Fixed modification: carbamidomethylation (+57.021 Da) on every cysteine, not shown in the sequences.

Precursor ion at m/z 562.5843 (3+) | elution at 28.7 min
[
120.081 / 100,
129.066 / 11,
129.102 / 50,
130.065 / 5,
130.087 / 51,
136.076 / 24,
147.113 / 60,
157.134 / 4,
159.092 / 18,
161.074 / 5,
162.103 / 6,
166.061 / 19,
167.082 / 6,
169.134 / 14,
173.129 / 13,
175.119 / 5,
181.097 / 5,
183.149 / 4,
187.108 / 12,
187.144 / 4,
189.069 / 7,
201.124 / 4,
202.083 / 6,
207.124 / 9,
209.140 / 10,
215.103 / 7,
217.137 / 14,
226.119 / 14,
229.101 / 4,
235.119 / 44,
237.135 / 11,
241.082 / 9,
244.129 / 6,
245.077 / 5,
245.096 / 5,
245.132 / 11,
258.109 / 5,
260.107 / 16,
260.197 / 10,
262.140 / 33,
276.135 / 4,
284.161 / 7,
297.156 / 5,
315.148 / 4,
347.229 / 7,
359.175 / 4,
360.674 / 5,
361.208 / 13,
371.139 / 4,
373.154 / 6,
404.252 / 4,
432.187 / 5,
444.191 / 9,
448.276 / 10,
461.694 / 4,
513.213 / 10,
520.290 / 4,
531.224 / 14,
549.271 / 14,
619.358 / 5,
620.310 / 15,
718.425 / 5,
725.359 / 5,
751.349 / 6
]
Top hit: M[Oxidation]PQASFQEMAGMVDK (near certain)
Mods: oxidation on M1
Monoisotopic mass: 1684.7259 Da
Stretches of unproven order: M1-P2, F6-E8, G11-M12
Assignments: Imm-F 120.081 | int AG 129.066 | y1-H2O+ 129.102 | y1-NH3+ 130.087 | y1+ 147.113 | int GM-CO 161.074 | b2-CH4SO+ 181.097 | int VD-CO 187.108 | int GM 189.069 | int VD 215.103 | int PQ 226.119 | y2-H2O+ 244.129 | b2+ 245.096 | int QE 258.109 | int MAG 260.107 | y2+ 262.140 | int FQ 276.135 | int PQA 297.156 | int AGMV 359.175 | y3+ 361.208 | b3+ 373.154 | y8-NH3++ 432.187 | b4+ 444.191 | b5-H2O+ 513.213 | b5+ 531.224 | y5+ 549.271 | y6+ 620.310 | y7+ 751.349

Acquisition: For digestion, trypsin was used. Instrument: Q Exactive, HCD.